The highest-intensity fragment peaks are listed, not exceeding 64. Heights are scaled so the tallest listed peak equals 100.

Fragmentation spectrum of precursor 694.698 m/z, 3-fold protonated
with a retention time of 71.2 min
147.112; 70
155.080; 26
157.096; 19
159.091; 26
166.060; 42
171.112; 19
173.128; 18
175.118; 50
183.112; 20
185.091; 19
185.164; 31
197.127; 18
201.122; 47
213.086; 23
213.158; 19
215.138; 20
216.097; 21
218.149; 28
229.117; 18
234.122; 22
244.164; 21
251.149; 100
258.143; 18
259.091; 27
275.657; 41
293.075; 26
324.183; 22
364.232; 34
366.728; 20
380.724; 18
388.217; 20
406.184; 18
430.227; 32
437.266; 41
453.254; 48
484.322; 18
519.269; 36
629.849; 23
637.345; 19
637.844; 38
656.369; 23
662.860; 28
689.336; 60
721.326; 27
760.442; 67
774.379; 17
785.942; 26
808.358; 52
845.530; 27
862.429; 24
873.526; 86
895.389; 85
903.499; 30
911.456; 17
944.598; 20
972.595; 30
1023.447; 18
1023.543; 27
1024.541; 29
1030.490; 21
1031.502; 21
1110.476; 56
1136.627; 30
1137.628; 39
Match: RAPQPPILVSQSSSDLC[Carbamidomethyl]AR
P(correct): 99%
PTMs: carbamidomethylation on C17 | Molecular formula: C87H148N28O29S | Intensity explained: 36% | Backbone bonds with an ion: 13 of 18 | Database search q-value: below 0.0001 | Protein: Cordon-bleu WH2 repeat protein like 1 (COBLL1, A0A671XJD6) | Residues: 343-361
Peak identities:
147.112; 70 (?)
155.080; 26 (?)
157.096; 19 (?)
159.091; 26 (?)
166.060; 42 (?)
171.112; 19 (?)
173.128; 18 (?)
175.118; 50 (y(1))
183.112; 20 (?)
185.091; 19 (?)
185.164; 31 (?)
197.127; 18 (?)
201.122; 47 (?)
213.086; 23 (?)
213.158; 19 (?)
215.138; 20 (?)
216.097; 21 (?)
218.149; 28 (?)
229.117; 18 (?)
234.122; 22 (?)
244.164; 21 (?)
251.149; 100 (?)
258.143; 18 (?)
259.091; 27 (?)
275.657; 41 (b(5)(2+))
293.075; 26 (?)
324.183; 22 (b(6)(2+))
364.232; 34 (?)
366.728; 20 (?)
380.724; 18 (b(7)(2+))
388.217; 20 (?)
406.184; 18 (y(3))
430.227; 32 (?)
437.266; 41 (b(8)(2+))
453.254; 48 (b(4))
484.322; 18 (?)
519.269; 36 (y(4))
629.849; 23 (?)
637.345; 19 (?)
637.844; 38 (?)
656.369; 23 (?)
662.860; 28 (?)
689.336; 60 (?)
721.326; 27 (y(6))
760.442; 67 (b(7))
774.379; 17 (?)
785.942; 26 (?)
808.358; 52 (y(7))
845.530; 27 (a(8))
862.429; 24 (?)
873.526; 86 (b(8))
895.389; 85 (y(8))
903.499; 30 (?)
911.456; 17 (?)
944.598; 20 (a(9))
972.595; 30 (b(9))
1023.447; 18 (y(9))
1023.543; 27 (?)
1024.541; 29 (?)
1030.490; 21 (?)
1031.502; 21 (?)
1110.476; 56 (y(10))
1136.627; 30 (?)
1137.628; 39 (?)

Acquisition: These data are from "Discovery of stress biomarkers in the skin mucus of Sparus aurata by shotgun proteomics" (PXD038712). Origin (species): Sparus aurata. The sample: material: skin mucus; treatment: hypoxia. Proteins were cut into peptides with trypsin. Analysis was carried out on Q Exactive.